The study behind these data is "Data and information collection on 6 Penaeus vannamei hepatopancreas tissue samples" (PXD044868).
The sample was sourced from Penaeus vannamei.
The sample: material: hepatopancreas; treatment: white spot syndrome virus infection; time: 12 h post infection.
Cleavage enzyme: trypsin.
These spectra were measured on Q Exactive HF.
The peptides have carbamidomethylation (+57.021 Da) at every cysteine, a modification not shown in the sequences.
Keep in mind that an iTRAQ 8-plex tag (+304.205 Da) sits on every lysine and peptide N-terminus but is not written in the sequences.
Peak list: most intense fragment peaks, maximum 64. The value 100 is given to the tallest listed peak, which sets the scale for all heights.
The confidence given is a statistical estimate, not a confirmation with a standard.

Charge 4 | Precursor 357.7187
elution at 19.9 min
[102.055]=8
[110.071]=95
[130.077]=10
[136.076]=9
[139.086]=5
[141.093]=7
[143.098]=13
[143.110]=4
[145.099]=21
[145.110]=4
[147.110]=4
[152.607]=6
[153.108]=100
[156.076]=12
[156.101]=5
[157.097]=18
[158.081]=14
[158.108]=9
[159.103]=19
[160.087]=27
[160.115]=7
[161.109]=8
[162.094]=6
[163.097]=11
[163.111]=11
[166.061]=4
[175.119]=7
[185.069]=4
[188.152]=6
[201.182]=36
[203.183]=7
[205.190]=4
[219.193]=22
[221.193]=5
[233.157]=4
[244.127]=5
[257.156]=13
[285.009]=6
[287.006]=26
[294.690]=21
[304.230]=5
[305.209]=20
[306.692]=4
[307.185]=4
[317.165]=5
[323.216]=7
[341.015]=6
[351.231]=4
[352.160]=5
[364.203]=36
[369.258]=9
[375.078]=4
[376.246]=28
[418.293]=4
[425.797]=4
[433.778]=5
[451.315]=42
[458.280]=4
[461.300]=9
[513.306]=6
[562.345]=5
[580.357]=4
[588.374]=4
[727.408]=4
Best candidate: AHVDIHK
Match confidence: very strong, 99%
PTMs: only the fixed ones; Monoisotopic mass: 1426.8506 Da; Bond coverage: 6 of 6; Source protein: Putative microtubule-associated protein futsch (C7M84_015400, A0A3R7SM39); Position in protein: 58-64; Taxon: Penaeus vannamei; Measured neutral mass: 1426.846 Da; Residues the ladder does not order: none
Annotated peaks: imm H (110.071); y1 (451.315); b4^2 (364.203); b1 (376.246); y2^2 (294.690); intact tag (305.209); b2^2 (257.156); b2 (513.306); internal HVD (352.160); y3^2 (351.231); y5^2 (458.280); b3^2 (306.692); y2 (588.374)